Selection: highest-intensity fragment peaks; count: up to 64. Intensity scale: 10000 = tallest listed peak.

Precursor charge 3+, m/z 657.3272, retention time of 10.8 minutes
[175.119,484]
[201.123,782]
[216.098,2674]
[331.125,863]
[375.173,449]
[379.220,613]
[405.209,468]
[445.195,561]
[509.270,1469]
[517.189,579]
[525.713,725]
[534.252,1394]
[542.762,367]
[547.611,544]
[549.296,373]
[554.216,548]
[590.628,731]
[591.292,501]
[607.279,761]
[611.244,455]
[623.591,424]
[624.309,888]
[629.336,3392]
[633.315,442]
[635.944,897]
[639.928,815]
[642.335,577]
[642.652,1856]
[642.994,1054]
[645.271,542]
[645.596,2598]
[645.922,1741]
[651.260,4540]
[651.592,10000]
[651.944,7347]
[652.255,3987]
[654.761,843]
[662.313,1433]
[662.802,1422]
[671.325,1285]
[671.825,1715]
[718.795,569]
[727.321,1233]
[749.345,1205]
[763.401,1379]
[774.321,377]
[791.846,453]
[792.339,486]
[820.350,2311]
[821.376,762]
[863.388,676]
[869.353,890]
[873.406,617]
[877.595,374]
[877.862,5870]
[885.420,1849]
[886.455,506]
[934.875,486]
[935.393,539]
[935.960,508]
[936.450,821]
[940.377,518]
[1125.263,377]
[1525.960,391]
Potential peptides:
- VTEDGTRNPNEKPTQQR, 99%
Mods: none; Formula: C79H132N28O31; Monoisotopic mass: 1968.9613 Da; Error: -0.8 ppm; Observed mass: 1968.960 Da
Fragment matches:
[175.119,484] = y1
[201.123,782] = b2
[216.098,2674] = ?
[331.125,863] = ?
[375.173,449] = ?
[379.220,613] = y6++
[405.209,468] = ?
[445.195,561] = b4
[509.270,1469] = ?
[517.189,579] = ?
[525.713,725] = ?
[534.252,1394] = b10-NH3++
[542.762,367] = b10++
[547.611,544] = y14+++
[549.296,373] = y9++
[554.216,548] = ?
[590.628,731] = y15+++
[591.292,501] = ?
[607.279,761] = b11++
[611.244,455] = ?
[623.591,424] = ?
[624.309,888] = y16+++
[629.336,3392] = y5
[633.315,442] = ?
[635.944,897] = ?
[639.928,815] = ?
[642.335,577] = ?
[642.652,1856] = ?
[642.994,1054] = ?
[645.271,542] = ?
[645.596,2598] = ?
[645.922,1741] = ?
[651.260,4540] = ?
[651.592,10000] = ?
[651.944,7347] = ?
[652.255,3987] = ?
[654.761,843] = ?
[662.313,1433] = b12-H2O++
[662.802,1422] = b12-NH3++
[671.325,1285] = b12++
[671.825,1715] = b12++ 13C
[718.795,569] = ?
[727.321,1233] = ?
[749.345,1205] = ?
[763.401,1379] = y13++
[774.321,377] = ?
[791.846,453] = ?
[792.339,486] = ?
[820.350,2311] = ?
[821.376,762] = ?
[863.388,676] = ?
[869.353,890] = ?
[873.406,617] = b8
[877.595,374] = ?
[877.862,5870] = ?
[885.420,1849] = y15++
[886.455,506] = ?
[934.875,486] = ?
[935.393,539] = ?
[935.960,508] = y16++
[936.450,821] = ?
[940.377,518] = ?
[1125.263,377] = ?
[1525.960,391] = ?

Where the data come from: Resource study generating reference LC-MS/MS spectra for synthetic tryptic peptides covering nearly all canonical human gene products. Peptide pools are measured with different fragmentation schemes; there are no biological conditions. Conditions of this sample: run type: standard. Precursor fragmentation: HCD. These are synthetic peptides, not a digest.